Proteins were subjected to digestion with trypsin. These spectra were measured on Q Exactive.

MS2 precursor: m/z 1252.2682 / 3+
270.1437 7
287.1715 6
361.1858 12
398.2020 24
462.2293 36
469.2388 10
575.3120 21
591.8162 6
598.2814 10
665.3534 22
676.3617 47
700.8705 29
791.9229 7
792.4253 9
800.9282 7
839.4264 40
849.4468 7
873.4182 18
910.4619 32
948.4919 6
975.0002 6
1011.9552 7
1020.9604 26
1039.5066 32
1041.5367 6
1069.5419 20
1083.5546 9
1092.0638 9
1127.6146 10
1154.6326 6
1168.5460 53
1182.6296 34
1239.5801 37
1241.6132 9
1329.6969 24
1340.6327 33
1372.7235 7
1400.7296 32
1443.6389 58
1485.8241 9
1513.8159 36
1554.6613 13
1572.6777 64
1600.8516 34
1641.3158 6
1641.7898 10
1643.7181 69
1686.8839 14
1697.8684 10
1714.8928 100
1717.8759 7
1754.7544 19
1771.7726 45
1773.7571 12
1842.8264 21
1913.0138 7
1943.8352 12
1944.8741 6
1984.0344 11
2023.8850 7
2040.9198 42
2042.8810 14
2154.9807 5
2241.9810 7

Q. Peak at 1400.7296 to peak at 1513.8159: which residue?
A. The two peaks differ by 113.0863; this matches leucine or isoleucine (L/I), residue mass 113.0841.

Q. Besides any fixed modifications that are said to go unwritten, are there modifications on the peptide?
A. Nope.

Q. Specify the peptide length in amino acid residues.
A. It contains 35 residues.

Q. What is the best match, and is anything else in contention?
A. AMASINERPVIFALSNPTAQAECTAEEAYTLTEGR (near certain, 99%)

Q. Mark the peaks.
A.
270.14  internal PTA
361.19  y3
398.20  internal PTAQ
462.23  y4
469.24  internal PTAQA
575.31  y5
591.82  b11++
598.28  internal PTAQAE
665.35  b12++
676.36  y6
700.87  b13++
791.92  b15-H2O++
792.43  b15-NH3++
800.93  b15++
839.43  y7
849.45  b16-NH3++
873.42  b8
910.46  y8
948.49  b18-NH3++
1011.96  y19-H2O++
1020.96  y19++
1039.51  y9
1069.54  b10
1083.55  b21-NH3++
1092.06  b21++
1154.63  a11
1168.55  y10
1182.63  b11
1239.58  y11
1329.70  b12
1340.63  y12
1400.73  b13
1443.64  y13
1485.82  a14
1513.82  b14
1554.66  y14-H2O
1572.68  y14
1600.85  b15
1643.72  y15
1697.87  b16-NH3
1714.89  b16
1754.75  y16-NH3
1771.77  y16
1842.83  y17
1913.01  b18
1943.84  y18
1984.03  b19
2023.89  y19-NH3
2040.92  y19
2154.98  y20
2241.98  y21